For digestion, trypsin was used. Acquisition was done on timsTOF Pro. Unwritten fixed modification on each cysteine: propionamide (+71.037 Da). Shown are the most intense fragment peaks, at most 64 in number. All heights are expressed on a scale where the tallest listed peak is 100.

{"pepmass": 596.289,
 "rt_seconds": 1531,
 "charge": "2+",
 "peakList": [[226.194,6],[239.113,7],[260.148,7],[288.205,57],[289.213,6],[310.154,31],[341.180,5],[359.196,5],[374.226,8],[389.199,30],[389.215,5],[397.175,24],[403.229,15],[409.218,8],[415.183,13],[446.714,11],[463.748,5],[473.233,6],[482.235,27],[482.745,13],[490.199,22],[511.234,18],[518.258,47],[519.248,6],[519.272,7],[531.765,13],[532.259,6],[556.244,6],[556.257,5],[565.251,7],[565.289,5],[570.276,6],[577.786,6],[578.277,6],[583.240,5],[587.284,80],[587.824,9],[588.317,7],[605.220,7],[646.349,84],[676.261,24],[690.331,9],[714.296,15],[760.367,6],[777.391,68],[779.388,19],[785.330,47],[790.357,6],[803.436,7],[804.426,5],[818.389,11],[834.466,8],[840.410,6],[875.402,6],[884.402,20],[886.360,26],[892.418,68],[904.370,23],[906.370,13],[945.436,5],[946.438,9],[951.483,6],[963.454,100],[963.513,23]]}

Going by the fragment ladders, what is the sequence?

For precursor m/z 596.289 and charge 2+: neutral mass 1190.563 Da.

Stepping through the y ions from the C-terminus, beginning from water plus a proton (19.018):
y2 288.205: +269.187 = a gap, perhaps L/I + R
y3 403.229: +115.024 = D
y4 518.258: +115.029 = D
y5 646.349: +128.091 = K
y6 777.391: +131.042 = M
y7 892.418: +115.027 = D
y8 963.454: +71.036 = A
MH+ exceeds the last y ion by 228.12, corresponding to a gap, perhaps D + L/I, or E + V

b series read N-terminus first; origin at a proton (1.007):
b 415.183: +414.176 = a stretch that the mass alone does not identify
b 904.370: +489.187 = a stretch that the mass alone does not identify
Gap from the last b ion to MH+ - H2O: 269.19 = a gap, perhaps L/I + R

Combined: <228.12>ADMKDD<269.187>. These steps give only the mass of each gap.

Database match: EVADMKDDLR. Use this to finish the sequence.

EV accounts for the 228.12 gap (calc. 228.111).
LR accounts for the 269.187 gap (calc. 269.185).
The peptide's calculated mass is 1190.560 Da.

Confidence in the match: 99%
Peak assignments: y8 at 963.454, y5 at 646.349, p-H2O^2+ at 587.284, y6 at 777.391, y7 at 892.418, y2 at 288.205, y4 at 518.258, y6^2+ at 389.199, y8^2+ at 482.235, b8-H2O at 886.360, b4-H2O at 397.175, b8 at 904.370, int(DMKD) at 490.199, y3 at 403.229, y9^2+ at 531.765, b4 at 415.183, y7^2+ at 446.714, y8-NH3 at 946.438, y6-NH3 at 760.367, y8-H2O at 945.436